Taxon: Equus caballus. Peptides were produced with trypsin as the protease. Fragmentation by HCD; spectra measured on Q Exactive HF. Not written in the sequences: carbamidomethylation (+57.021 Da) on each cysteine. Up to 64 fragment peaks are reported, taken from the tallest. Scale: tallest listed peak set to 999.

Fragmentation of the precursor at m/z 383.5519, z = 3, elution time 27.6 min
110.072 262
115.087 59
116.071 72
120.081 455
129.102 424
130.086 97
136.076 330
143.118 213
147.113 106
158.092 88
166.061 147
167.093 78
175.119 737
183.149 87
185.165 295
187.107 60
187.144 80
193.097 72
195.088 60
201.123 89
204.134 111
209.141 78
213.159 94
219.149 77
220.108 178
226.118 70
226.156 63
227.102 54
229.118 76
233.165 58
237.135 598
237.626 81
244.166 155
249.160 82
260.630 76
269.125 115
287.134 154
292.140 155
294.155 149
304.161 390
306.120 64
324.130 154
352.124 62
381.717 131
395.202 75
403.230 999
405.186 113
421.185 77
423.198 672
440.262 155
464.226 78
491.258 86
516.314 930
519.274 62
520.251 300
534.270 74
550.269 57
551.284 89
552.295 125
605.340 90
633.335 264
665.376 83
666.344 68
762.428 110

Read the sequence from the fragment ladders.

With a charge of 3+, the precursor at m/z 383.5519 amounts to 1147.634 Da as a neutral molecule.

The y series goes from the C-terminus, and its starting value is water plus a proton (19.018):
y1 175.119: +156.101 = R
y2 304.161: +129.042 = E
y3 403.230: +99.069 = V
y4 516.314: +113.084 = L/I
Taking the last y ion from MH+ leaves 632.33 = unidentified residues

b-ion series, N-terminus onward, starting at 1.007 (a proton):
b2 237.135: +236.128 = maybe H + V; order not shown
b3 294.155: +57.020 = G
b4 423.198: +129.043 = E
b5 520.251: +97.053 = P
b6 633.335: +113.084 = L/I

The steps fix <gap 236.128>GEPLLVER, where a mass stands for residues that they leave open. L stands for leucine or isoleucine, which have the same mass.

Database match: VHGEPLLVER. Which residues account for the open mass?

- VH: calculated 236.127, observed 236.128
The peptide's calculated mass is 1147.635 Da.

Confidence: 99%
Peak identities: 110.072 [immonium H]; 158.092 [y1-NH3]; 167.093 [internal HG-CO]; 175.119 [y1]; 185.165 [internal LV-CO]; 195.088 [internal HG]; 201.123 [internal VE-CO]; 209.141 [a2]; 213.159 [internal LV]; 227.102 [internal EP]; 229.118 [internal VE]; 237.135 [b2]; 260.630 [b5++]; 287.134 [y2-NH3]; 294.155 [b3]; 304.161 [y2]; 306.120 [internal HGE-H2O]; 324.130 [internal HGE]; 395.202 [a4]; 403.230 [y3]; 405.186 [b4-H2O]; 421.185 [internal HGEP]; 423.198 [b4]; 516.314 [y4]; 520.251 [b5]; 605.340 [a6]; 633.335 [b6]